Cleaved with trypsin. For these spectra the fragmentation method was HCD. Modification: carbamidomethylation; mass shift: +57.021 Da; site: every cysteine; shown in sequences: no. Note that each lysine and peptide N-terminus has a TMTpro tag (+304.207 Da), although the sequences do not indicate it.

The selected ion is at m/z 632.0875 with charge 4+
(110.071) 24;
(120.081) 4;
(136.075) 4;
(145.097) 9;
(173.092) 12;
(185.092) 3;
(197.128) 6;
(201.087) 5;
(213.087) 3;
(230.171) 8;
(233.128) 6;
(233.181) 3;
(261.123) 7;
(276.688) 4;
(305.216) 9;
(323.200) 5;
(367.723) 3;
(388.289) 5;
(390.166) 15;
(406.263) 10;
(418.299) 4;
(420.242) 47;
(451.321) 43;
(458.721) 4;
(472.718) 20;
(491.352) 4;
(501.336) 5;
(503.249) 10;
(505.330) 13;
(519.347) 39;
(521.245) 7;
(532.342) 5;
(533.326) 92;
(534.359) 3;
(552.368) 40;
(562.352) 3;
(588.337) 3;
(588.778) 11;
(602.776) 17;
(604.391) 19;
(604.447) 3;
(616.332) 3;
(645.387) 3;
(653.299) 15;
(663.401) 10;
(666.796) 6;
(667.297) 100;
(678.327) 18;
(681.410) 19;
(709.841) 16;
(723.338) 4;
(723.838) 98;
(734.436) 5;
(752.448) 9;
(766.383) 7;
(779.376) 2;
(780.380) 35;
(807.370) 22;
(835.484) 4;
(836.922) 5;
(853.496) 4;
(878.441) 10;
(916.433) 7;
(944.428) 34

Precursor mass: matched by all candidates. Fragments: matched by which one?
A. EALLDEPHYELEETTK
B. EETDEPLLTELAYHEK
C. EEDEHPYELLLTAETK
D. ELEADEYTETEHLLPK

Pick C, EEDEHPYELLLTAETK.

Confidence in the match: 99%
Peak annotations: y1 at 451.32; y2 at 552.37; y2^2+ at 276.69; y3 at 681.41; y4 at 752.45; y5 at 853.50; b3 at 678.33; b4 at 807.37; b5 at 944.43; b5^2+ at 472.72; b6^2+ at 521.25; b7^2+ at 602.78; b8^2+ at 667.30; b9^2+ at 723.84; b10^2+ at 780.38; b11^2+ at 836.92; y2-18 at 534.36; y3-18 at 663.40; y4-18 at 734.44; y4-18^2+ at 367.72; y5-18 at 835.48; b12-18^2+ at 878.44; a1 at 406.26; a4 at 779.38; a5 at 916.43; int(TA-28) at 145.10; int(TA) at 173.09; int(AE) at 201.09; int(PY-28) at 233.13; int(PY) at 261.12; int(PYE) at 390.17; int(PYEL) at 503.25; int(PYELL) at 616.33; immonium H at 110.07; immonium Y at 136.08; tag ion at 305.22